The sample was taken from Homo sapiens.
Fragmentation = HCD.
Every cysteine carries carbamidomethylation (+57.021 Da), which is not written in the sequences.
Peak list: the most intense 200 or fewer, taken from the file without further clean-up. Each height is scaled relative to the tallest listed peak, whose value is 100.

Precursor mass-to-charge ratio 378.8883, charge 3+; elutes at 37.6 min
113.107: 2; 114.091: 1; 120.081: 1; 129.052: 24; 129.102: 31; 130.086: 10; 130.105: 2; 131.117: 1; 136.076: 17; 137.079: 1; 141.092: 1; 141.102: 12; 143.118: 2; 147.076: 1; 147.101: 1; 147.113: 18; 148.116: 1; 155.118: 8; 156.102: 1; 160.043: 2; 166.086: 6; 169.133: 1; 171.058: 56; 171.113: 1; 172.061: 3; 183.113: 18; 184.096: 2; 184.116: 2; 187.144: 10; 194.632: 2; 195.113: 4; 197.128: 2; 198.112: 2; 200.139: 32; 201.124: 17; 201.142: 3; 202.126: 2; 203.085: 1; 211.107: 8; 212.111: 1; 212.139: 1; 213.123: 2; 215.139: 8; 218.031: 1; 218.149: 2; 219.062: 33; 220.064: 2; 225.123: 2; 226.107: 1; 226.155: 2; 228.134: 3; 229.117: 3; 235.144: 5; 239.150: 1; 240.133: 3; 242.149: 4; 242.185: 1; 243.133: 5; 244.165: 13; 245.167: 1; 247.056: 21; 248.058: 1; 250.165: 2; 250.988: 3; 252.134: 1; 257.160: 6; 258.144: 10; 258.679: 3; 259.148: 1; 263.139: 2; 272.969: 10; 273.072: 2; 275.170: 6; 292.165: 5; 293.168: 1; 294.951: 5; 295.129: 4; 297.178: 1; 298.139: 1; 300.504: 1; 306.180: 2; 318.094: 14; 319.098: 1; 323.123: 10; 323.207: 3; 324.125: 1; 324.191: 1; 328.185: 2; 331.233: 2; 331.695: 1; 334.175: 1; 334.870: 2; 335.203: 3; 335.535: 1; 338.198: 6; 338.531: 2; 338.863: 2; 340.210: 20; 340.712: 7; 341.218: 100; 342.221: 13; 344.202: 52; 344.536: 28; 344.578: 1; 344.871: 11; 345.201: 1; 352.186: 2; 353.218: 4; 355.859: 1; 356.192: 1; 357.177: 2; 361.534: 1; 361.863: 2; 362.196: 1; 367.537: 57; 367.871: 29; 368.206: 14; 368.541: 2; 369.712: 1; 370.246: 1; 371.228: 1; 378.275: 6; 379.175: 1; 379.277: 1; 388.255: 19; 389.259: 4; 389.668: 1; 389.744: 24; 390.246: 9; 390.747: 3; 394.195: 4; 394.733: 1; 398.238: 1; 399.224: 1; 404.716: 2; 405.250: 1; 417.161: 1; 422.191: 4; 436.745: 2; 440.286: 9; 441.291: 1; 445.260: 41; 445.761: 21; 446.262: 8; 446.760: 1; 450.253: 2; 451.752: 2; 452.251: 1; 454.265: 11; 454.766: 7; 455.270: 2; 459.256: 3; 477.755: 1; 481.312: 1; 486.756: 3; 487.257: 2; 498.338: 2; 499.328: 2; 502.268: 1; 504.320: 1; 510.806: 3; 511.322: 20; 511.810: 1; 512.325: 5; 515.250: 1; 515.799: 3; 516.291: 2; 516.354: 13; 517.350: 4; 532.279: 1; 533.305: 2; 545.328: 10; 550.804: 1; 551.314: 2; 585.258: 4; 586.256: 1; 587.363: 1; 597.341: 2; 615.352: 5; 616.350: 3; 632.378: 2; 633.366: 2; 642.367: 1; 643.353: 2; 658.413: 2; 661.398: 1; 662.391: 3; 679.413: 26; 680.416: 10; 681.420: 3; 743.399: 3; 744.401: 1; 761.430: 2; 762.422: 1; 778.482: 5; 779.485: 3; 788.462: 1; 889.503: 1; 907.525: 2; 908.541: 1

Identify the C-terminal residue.
Residue: glutamine (Q).

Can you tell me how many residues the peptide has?
It contains 9 residues.

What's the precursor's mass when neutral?
Subtract 1.00728 from the m/z and multiply the result by 3: 1133.643 Da.

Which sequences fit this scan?
NIEVYKLKQ
Confidence in the match: secure, 99%
Alternative assignments: none

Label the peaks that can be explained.
m/z 445.260: y7-18^2
m/z 200.139: a2
m/z 679.413: y5
m/z 389.744: y6^2
m/z 445.761: y7-18^2 M+1
m/z 340.210: y5^2
m/z 388.255: y3
m/z 136.076: imm Y
m/z 516.354: y4
m/z 454.265: y7^2
m/z 258.144: y2-17
m/z 680.416: y5 M+1
m/z 390.246: y6^2 M+1
m/z 211.107: b2-17
m/z 446.262: y7-18^2 M+2
m/z 340.712: y5^2 M+1
m/z 454.766: y7^2 M+1
m/z 275.170: y2
m/z 257.160: y2-18
m/z 778.482: y6
m/z 389.259: y3 M+1
m/z 201.142: a2 M+1
m/z 510.806: y8^2
m/z 228.134: b2
m/z 779.485: y6 M+1
m/z 662.391: y5-17
m/z 390.747: y6^2 M+2
m/z 258.679: y4^2
m/z 681.420: y5 M+2
m/z 194.632: y3^2
m/z 907.525: y7
m/z 498.338: y4-18
m/z 250.165: y4-17^2
m/z 499.328: y4-17
m/z 455.270: y7^2 M+2
m/z 357.177: b3
m/z 371.228: y3-17
m/z 405.250: internal YKL
m/z 370.246: y3-18
m/z 137.079: imm Y M+1
m/z 212.111: b2-17 M+1
m/z 446.760: y7-18^2 M+3
m/z 259.148: y2-17 M+1
m/z 504.320: internal VYKL
m/z 331.695: y5-17^2
m/z 147.076: y1

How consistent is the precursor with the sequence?
Using the theoretical m/z of 378.8888, one obtains an error of -1.2 ppm.

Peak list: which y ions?
y1, y2, y3, y4, y5, y6, y7 and y8.